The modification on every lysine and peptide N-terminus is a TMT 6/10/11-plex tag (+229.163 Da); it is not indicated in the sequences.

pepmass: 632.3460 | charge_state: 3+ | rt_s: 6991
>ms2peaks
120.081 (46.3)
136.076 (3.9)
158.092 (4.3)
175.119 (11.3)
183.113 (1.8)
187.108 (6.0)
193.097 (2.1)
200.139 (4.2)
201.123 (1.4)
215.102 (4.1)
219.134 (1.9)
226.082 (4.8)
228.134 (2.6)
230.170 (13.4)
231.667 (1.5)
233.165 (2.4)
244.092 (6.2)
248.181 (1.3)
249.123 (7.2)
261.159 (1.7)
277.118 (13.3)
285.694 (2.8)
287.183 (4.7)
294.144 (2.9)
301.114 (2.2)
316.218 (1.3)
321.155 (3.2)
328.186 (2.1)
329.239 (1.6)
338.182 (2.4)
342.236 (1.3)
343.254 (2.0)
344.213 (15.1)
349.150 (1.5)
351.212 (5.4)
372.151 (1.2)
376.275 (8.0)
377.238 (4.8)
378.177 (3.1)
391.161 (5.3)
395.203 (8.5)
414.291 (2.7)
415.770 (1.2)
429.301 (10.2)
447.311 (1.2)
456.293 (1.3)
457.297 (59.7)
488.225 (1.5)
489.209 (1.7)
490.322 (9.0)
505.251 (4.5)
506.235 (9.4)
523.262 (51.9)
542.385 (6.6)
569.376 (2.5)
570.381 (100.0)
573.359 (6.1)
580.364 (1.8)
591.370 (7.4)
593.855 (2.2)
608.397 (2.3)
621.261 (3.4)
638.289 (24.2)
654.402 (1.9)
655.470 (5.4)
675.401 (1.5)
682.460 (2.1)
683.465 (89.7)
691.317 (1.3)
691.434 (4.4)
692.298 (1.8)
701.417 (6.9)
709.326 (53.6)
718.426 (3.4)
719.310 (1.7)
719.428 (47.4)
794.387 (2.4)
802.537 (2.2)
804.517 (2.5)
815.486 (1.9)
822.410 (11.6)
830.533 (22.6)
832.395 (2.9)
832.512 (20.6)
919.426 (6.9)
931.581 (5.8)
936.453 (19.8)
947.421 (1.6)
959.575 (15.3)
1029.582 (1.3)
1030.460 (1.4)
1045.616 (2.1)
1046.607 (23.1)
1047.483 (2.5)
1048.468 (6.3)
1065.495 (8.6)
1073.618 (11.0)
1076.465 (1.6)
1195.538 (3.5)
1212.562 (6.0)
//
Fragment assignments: 120.081: Imm-F; 136.076: Imm-Y; 158.092: y1-17; 175.119: y1; 200.139: int. NL-28; 226.082: int. EN-18; 228.134: int. NL; 230.170: cleaved tag; 233.165: int. IF-28; 244.092: int. EN; 249.123: int. FE-28; 261.159: int. IF; 277.118: int. FE; 301.114: int. DQG; 316.218: a1; 321.155: y2-17; 338.182: y2; 344.213: b1; 349.150: int. QGY; 372.151: int. ADQG; 378.177: y3-17; 391.161: int. FEN; 395.203: y3; 429.301: a2; 457.297: b2; 505.251: y4-18; 506.235: y4-17; 523.262: y4; 542.385: a3; 570.381: b3; 621.261: y5-17; 638.289: y5; 655.470: a4; 683.465: b4; 691.317: y6-18; 692.298: y6-17; 709.326: y6; 802.537: a5; 822.410: y7; 830.533: b5; 919.426: y8-17; 931.581: a6; 936.453: y8; 959.575: b6; 1045.616: a7; 1047.483: y9-18; 1048.468: y9-17; 1065.495: y9; 1073.618: b7; 1195.538: y10-17; 1212.562: y10
Ranked matches: {"NLLIFENLADQGYR": "99%"}
Modifications: only the fixed ones; Chemical formula: C83[13C]4H136N21[15N]O25; Precursor mass error: +0.5 ppm; Intensity explained: 76%; Bonds covered: 13 of 13; Residues the ladder does not order: none

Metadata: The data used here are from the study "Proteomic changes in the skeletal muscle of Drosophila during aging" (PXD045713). Material from Drosophila melanogaster was analysed. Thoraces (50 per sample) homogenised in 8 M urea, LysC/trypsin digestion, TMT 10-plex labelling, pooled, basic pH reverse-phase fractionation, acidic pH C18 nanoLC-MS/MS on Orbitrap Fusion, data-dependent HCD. The sample was digested using trypsin. Mass spectrometer: Orbitrap Fusion. Fragmentation method: HCD.